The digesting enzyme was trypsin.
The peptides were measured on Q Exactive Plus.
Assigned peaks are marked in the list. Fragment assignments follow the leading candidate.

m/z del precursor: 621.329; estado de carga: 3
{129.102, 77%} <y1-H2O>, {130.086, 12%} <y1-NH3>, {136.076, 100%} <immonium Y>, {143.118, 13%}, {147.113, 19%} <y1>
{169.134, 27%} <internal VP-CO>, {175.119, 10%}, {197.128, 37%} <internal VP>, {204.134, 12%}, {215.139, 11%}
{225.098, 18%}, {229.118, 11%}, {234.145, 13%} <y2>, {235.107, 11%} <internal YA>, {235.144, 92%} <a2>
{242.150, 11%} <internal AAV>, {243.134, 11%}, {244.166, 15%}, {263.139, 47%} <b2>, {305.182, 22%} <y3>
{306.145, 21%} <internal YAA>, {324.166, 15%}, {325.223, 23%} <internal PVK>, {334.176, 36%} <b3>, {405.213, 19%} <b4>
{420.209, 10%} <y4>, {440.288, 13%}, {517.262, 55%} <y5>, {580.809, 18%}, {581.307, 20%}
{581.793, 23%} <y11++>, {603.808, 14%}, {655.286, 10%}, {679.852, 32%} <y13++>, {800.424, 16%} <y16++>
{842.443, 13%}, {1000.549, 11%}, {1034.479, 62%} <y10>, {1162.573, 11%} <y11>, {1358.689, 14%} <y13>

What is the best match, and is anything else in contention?
VYAAVPVKPSDAFPN[Deamidated]ASK
Estimated probability: 0.99

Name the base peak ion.
m/z 136.076, ion immonium Y, the immonium ion of tyrosine.

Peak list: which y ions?
y1, y2, y3, y4, y5, y10, y11, y13 and y16.